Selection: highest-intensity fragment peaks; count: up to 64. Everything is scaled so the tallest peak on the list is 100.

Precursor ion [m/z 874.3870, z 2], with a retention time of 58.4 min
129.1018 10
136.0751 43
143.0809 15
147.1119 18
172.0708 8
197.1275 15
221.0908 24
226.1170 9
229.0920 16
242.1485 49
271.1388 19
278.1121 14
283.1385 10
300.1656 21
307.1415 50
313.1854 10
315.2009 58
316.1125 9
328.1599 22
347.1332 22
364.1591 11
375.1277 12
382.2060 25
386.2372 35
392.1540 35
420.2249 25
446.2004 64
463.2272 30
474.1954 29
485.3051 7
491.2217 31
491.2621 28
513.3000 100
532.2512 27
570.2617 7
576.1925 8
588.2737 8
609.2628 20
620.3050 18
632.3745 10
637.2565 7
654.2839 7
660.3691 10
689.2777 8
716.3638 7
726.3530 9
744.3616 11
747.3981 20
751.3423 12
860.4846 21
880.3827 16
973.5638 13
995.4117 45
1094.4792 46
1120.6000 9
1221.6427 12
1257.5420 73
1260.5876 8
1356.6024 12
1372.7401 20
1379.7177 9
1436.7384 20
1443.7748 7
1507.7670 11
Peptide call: YGGNVYVDEMEALC[Carbamidomethyl]K (confident)
PTMs: carbamidomethylation on C14 | Chemical formula: C75H114N18O26S2 | Backbone bonds with an ion: 13 of 14 | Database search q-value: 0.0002 | From protein: Serine hydroxymethyltransferase (LOC116294984, A0A6P8HQA2) | Residues: 76-90
Matched peaks:
  1257.54 y10
  307.14 y2
  1094.48 y9
  995.41 y8
  136.08 Y immonium
  392.15 b4
  491.22 b5
  463.23 a5
  474.20 b5-NH3
  491.26 y4
  420.22 y3
  221.09 b2
  328.16 int GGNV
  271.14 int GNV
  147.11 y1
  620.31 y5
  229.09 int GGN
  880.38 y7
  278.11 b3
  751.34 y6
  375.13 b4-NH3
  1356.60 y11
  364.16 a4
  129.10 y1-H2O
  637.26 b6-NH3
  654.28 b6

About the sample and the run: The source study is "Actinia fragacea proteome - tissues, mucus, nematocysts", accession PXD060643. The sample material stems from Actinia fragacea. Sample conditions: extract: SDT buffer protein extract, trypsin digest. The sample was digested using trypsin. These spectra were measured on Q Exactive HF.